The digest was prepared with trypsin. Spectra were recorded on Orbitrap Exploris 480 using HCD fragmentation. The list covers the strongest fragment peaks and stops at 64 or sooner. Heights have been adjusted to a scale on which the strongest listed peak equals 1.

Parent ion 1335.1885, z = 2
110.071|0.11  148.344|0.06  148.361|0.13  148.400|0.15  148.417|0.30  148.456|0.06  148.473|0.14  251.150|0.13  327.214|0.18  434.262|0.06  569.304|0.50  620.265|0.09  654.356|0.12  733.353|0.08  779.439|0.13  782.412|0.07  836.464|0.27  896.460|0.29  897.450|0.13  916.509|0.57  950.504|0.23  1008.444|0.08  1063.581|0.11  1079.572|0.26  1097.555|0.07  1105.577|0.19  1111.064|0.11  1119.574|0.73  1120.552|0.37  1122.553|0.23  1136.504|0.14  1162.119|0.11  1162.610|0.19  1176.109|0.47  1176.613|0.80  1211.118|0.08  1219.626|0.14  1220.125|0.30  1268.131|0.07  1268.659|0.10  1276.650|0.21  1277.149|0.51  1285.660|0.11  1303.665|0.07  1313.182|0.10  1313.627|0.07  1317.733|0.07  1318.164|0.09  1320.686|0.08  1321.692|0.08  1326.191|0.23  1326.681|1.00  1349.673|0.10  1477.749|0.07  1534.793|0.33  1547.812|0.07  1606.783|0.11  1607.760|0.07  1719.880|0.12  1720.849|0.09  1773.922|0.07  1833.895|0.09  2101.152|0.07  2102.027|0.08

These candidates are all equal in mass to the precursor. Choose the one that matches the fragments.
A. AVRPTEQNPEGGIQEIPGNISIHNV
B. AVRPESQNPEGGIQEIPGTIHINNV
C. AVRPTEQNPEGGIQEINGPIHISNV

Option: C; peptide: AVRPTEQNPEGGIQEINGPIHISNV. b and y ions with a match: 17 for A, 4 for B and 22 for C.

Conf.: 99%
Matched peaks:
- Imm-H, 110.07
- int IH, 251.15
- b3, 327.21
- y5, 569.30
- b6, 654.36
- y7, 779.44
- b7, 782.41
- y8, 836.46
- b8, 896.46
- y9, 950.50
- y10, 1063.58
- b21-NH3^2, 1111.06
- b21^2, 1119.57
- b10, 1122.55
- b22^2, 1176.11
- b22^2 iso1, 1176.61
- b23-NH3^2, 1211.12
- b23^2, 1219.63
- b23^2 iso1, 1220.13
- b24-NH3^2, 1268.13
- b24^2, 1276.65
- b24^2 iso1, 1277.15
- y12-NH3, 1303.67
- y12, 1320.69
- a13, 1321.69
- prec-H2O^2, 1326.19
- prec-NH3^2, 1326.68
- b13, 1349.67
- b14, 1477.75
- y15, 1547.81
- b15, 1606.78
- b16, 1719.88
- y17, 1773.92
- b17, 1833.90